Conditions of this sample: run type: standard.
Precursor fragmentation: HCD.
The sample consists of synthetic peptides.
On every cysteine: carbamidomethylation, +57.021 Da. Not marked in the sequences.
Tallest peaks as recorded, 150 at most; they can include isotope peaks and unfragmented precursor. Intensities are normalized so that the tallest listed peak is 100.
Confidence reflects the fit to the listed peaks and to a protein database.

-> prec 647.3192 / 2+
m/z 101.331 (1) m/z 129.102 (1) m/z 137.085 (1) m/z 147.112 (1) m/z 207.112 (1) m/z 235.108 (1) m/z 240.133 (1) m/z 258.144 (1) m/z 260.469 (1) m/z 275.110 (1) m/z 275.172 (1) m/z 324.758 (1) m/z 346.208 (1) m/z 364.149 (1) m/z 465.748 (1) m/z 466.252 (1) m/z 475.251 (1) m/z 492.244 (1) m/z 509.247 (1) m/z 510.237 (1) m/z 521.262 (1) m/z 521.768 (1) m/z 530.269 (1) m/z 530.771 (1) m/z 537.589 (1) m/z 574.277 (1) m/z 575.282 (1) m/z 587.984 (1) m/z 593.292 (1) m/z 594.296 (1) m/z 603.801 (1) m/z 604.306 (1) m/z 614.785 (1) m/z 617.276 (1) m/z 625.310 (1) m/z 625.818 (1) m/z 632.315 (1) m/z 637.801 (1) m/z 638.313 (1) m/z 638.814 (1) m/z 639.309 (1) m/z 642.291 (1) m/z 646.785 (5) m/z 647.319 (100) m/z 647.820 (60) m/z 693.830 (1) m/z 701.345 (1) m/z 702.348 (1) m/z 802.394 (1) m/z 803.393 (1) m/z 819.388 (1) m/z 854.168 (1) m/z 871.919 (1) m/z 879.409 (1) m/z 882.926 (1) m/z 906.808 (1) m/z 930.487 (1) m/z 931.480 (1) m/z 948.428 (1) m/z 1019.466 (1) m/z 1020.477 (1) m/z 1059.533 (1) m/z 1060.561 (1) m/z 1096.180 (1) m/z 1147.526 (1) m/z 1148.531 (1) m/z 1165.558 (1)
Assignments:
| m/z | ion |
|---|---|
| 647.319 | precursor²⁺ |
| 647.820 | precursor²⁺ iso1 |
| 638.313 | precursor-H2O²⁺ |
| 638.814 | precursor-H2O²⁺ iso1 |
| 701.345 | y6 |
| 802.394 | y7 |
| 530.269 | y9²⁺ |
| 593.292 | b5 |
| 492.244 | b4 |
| 364.149 | b3 |
| 235.108 | b2 |
| 129.102 | y1-H2O |
| 346.208 | y3 |
| 207.112 | a2 |
| 930.487 | y8 |
| 1147.526 | b10 |
| 702.348 | y6 iso1 |
| 465.748 | y8²⁺ |
| 803.393 | y7 iso1 |
| 530.771 | y9²⁺ iso1 |
| 475.251 | y4 |
| 147.112 | y1 |
| 1059.533 | y9 |
| 948.428 | b8 |
| 594.296 | b5 iso1 |
| 258.144 | y2-NH3 |
| 521.262 | y9-H2O²⁺ |
| 603.801 | y10²⁺ |
| 275.172 | y2 |
| 1148.531 | b10 iso1 |
| 466.252 | y8²⁺ iso1 |
| 1019.466 | b9 |
| 604.306 | y10²⁺ iso1 |
| 819.388 | b7 |
| 521.768 | y9-H2O²⁺ iso1 |
| 575.282 | b5-H2O |
| 510.237 | b9²⁺ |
| 1020.477 | b9 iso1 |
Rank 1: SFEKTPEEAQK
Conf.: 99%
Alternative assignments: nothing close
PTMs: none
Formula: C56H88N14O21
Calculated mass: 1292.6248 Da
Precursor error: -0.8 ppm
Matched intensity: 96%
Cleavages seen: 9 of 10
Precursor neutral mass: 1292.624 Da